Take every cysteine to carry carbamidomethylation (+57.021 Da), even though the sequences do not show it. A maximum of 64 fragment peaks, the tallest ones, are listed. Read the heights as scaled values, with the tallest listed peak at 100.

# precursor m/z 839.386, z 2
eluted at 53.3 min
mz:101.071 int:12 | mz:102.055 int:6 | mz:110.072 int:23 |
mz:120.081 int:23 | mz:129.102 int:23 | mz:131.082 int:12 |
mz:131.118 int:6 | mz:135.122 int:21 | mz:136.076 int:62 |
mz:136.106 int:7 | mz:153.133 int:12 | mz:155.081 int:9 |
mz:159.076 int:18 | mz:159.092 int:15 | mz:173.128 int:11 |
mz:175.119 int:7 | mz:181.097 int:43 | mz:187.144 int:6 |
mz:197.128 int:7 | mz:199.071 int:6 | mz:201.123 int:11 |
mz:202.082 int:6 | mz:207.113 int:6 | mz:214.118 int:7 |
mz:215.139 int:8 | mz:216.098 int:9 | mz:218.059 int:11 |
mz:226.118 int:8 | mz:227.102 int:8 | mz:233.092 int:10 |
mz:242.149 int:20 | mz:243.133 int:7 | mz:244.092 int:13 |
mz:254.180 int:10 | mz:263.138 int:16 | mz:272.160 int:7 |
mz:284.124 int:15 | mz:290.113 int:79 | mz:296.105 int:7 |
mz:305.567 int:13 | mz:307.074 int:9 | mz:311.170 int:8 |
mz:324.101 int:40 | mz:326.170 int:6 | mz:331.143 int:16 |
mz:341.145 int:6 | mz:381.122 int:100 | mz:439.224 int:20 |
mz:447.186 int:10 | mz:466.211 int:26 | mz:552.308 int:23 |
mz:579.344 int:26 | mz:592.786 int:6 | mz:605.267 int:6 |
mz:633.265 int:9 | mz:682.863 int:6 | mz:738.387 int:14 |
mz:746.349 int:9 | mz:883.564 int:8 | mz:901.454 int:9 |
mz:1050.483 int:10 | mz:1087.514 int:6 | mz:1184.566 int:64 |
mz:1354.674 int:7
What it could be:
1. YCGLPGEYWLGNDK(+6.02) [99%]
PTMs: a heavy SILAC label on K14
Monoisotopic mass: 1676.7600 Da
Species: Mus musculus
Residues whose order the peaks leave open: Y1-C2, G6-E7, G11-D13
Annotation:
381.122: b3
1184.566: y10
136.076: immonium Y
324.101: b2
552.308: y5
135.122: y1-H2O
439.224: y4
331.143: CGL internal
159.092: immonium W
284.124: PGE internal
738.387: y6
153.133: y1
447.186: PGEY internal
746.349: PGEYWL internal
901.454: y7
633.265: PGEYW internal
1354.674: y12
136.106: y1-NH3
296.105: a2
1087.514: y9
592.786: y10 2+
102.055: immonium E

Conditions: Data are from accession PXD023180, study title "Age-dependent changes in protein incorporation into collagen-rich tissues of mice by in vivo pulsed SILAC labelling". The sample was obtained from Mus musculus. Enzymatic digestion was performed using trypsin. Peptide fragmentation: HCD.